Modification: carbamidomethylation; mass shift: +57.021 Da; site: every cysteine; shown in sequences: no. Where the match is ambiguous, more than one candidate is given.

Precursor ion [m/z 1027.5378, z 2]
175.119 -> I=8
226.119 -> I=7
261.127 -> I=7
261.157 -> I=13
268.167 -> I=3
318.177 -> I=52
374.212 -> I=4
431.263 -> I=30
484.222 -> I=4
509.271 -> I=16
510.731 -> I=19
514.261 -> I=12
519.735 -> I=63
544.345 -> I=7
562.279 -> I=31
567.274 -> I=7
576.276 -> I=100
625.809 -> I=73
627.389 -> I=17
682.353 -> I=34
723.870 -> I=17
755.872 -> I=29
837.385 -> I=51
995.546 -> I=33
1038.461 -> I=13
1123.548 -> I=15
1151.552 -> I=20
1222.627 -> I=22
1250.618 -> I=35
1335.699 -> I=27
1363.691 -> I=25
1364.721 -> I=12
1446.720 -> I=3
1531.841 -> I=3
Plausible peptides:
#1 ELRDHADSNIVIM(+15.99)LIGNK | 98%
PTMs: oxidation on M13; Chemical formula: C87H148N26O29S; Theoretical neutral mass: 2053.0626 Da; Intensity explained: 85%; Bonds covered: 10 of 17; Stretches of unproven order: E1-D4, H5-D7, S8-N9, N17-K18
Annotation:
ion	m/z
y2	261.157
y3	318.177
y4	431.263
y5	544.345
b4	514.261
b7	837.385
b9	1038.461
b9^2	519.735
b10	1151.552
b10^2	576.276
b11	1250.618
b11^2	625.809
b12	1363.691
b12^2	682.353
b13^2	755.872
b9-H2O^2	510.731
b10-H2O^2	567.274
a10	1123.548
a11	1222.627
a12	1335.699
parent-CH4SO^2	995.546
IM(+15.99) internal	261.127
IM(+15.99)L internal	374.212

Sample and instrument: organism=Arabidopsis thaliana. The study sought candidate interactors of post-Golgi Rab GTPases in Arabidopsis roots. GFP-tagged RAB-A5c, RAB-A2a and RAB-G3f were pulled down with anti-GFP beads from crosslinked microsomes, with untagged wild-type Col-0 plants as control, about three replicates per line. Interactor lists were ranked by comparing the proteomes. Enzymatic digestion was performed using trypsin. MS used: Q Exactive.